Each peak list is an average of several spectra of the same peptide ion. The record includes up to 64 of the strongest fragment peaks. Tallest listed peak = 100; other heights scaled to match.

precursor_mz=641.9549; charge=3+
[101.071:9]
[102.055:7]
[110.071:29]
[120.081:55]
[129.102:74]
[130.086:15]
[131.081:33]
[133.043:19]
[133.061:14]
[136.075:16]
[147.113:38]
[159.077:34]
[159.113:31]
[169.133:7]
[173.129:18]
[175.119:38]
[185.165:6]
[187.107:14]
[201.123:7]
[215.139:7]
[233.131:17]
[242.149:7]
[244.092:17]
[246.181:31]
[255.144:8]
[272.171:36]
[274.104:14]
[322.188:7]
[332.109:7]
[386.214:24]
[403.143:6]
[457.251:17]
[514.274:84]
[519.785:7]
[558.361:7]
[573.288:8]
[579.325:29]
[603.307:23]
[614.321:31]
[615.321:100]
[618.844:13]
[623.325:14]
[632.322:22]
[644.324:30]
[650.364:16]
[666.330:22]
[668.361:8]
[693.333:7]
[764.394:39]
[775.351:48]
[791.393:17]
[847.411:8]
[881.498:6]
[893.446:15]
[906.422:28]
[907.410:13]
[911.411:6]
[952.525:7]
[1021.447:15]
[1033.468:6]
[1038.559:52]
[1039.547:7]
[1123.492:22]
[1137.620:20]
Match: KLSEDAFDDQC[Carbamidomethyl]TGANPR - 0.99
Calculated monoisotopic mass: 1922.8429 Da
Protein: Bifunctional aldehyde-alcohol dehydrogenase AdhE (adhE, P0A9Q7)
Matched peaks: 615.321 y6, 514.274 y5, 120.081 immonium F, 775.351 y7, 175.119 y1, 272.171 y2, 644.324 b6, 906.422 b8, 386.214 y3, 133.043 immonium C(cam), 791.393 b7, 457.251 y4, 1021.447 b9, 907.410 b8 iso1, 101.071 immonium Q, 255.144 y2-NH3, 573.288 b5, 332.109 int. SED, 102.055 immonium E, 403.143 int. SEDA

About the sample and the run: The sample was taken from Escherichia coli. Which fragmentation method? HCD.